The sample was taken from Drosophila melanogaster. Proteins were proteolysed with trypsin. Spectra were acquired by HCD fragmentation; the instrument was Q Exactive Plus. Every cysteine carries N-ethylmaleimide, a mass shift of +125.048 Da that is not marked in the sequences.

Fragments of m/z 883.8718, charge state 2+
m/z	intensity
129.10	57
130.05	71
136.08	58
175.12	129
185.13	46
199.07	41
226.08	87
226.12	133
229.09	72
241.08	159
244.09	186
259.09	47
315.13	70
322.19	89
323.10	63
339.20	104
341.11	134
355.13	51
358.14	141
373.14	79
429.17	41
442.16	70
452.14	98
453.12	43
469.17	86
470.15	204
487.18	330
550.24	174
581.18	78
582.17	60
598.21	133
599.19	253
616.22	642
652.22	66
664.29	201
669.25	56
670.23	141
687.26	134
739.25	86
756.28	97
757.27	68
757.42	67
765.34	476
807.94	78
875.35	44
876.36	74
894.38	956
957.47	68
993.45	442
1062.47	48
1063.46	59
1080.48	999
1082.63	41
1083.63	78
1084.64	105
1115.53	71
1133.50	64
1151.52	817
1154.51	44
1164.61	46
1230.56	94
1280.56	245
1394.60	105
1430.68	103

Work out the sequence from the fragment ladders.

Converting the precursor at m/z 883.8718 (2+) to neutral mass gives 1765.729 Da.

Stepping through the y ions from the C-terminus, beginning from water plus a proton (19.018):
y1 175.12: +156.10 = R
y2 322.19: +147.07 = F
y3 550.24: +228.05 = C(+125.05)
y4 664.29: +114.05 = N
y5 765.34: +101.05 = T
y6 894.38: +129.04 = E
y7 993.45: +99.07 = V
y8 1080.48: +87.03 = S
y9 1151.52: +71.04 = A
y10 1280.56: +129.04 = E
y11 1394.60: +114.04 = N
MH+ exceeds the last y ion by 372.14, corresponding to a gap, left open

b ladder as read from the N-terminus, with a proton (1.007) as the base:
b1 130.05: +129.04 = perhaps E
b2 259.09: +129.04 = E
b3 373.14: +114.05 = N
b4 487.18: +114.04 = N
b5 616.22: +129.04 = E
b6 687.26: +71.04 = A

Sequence with mass gaps: <129.04>ENNEASVETNCFR.

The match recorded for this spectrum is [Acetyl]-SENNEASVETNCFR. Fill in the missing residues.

129.04 Da is [Acetyl]-S, whose residues add up to 129.043.
Its calculated mass is 1765.721 Da, and the precursor gives 1765.729.

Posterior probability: 99%
Explained peaks: 1080.48 y8, 894.38 y6, 1151.52 y9, 616.22 b5, 765.34 y5, 993.45 y7, 487.18 b4, 599.19 b5-NH3, 1280.56 y10, 470.15 b4-NH3, 664.29 y4, 244.09 int. EN, 550.24 y3, 241.08 b2-H2O, 670.23 b6-NH3, 358.14 int. ENN, 687.26 b6, 598.21 b5-H2O, 175.12 y1, 1394.60 y11, 756.28 b7-H2O, 322.19 y2, 226.08 int. EN-H2O, 469.17 b4-H2O, 373.14 b3, 229.09 int. NN, 130.05 b1, 315.13 int. NEA, 757.27 b7-NH3, 1133.50 y9-H2O, 1063.46 y8-NH3, 669.25 b6-H2O, 355.13 b3-H2O, 1062.47 y8-H2O, 259.09 b2, 875.35 precursor-NH3²⁺, 429.17 int. NNEA